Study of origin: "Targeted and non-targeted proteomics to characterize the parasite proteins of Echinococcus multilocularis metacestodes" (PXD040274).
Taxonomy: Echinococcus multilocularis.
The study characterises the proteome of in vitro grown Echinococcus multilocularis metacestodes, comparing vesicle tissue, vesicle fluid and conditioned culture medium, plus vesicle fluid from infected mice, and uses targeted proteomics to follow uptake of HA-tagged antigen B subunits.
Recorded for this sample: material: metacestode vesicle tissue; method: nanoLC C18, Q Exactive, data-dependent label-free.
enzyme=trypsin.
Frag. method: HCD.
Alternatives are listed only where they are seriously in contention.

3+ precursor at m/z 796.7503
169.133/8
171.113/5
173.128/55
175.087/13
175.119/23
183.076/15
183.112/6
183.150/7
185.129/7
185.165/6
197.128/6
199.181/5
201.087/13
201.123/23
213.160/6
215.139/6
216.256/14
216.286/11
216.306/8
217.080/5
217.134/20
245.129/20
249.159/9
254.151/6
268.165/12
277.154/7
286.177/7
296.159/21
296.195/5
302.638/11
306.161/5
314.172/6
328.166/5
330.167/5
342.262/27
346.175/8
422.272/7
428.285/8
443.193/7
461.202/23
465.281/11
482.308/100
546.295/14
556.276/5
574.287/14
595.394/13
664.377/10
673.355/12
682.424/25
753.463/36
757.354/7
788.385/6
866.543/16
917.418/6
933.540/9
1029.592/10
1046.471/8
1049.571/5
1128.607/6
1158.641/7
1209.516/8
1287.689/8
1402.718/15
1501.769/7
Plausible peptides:
- (ac)-ASIPFTDLVDEEYIASLPPLR - 99%
Monoisotopic mass: 2387.2260 Da
Precursor mass error: +1.3 ppm
Bonds covered: 13 of 20
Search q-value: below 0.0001
Measured neutral mass: 2387.229 Da
Order not fixed by the main ion series: A1-S2, P4-L8, P18-L20
Identified fragments:
int SI-CO: 173.128
y1: 175.119
b2-H2O: 183.076
int SI-H2O: 183.112
int IA: 185.129
int LV-CO: 185.165
b2: 201.087
int SI: 201.123
int LV: 213.160
int TD: 217.080
int PF-CO: 217.134
int PF: 245.129
int YI-CO: 249.159
int YI: 277.154
a3: 286.177
b3-H2O: 296.159
b3: 314.172
int PFT-H2O: 328.166
int TDL: 330.167
int PFT: 346.175
int PFTD: 461.202
y4-NH3: 465.281
y4: 482.308
int PFTDL: 574.287
y5: 595.394
int PFTDLV: 673.355
y6: 682.424
y7: 753.463
y8: 866.543
y9: 1029.592
y10: 1158.641
y11: 1287.689
y12: 1402.718
y13: 1501.769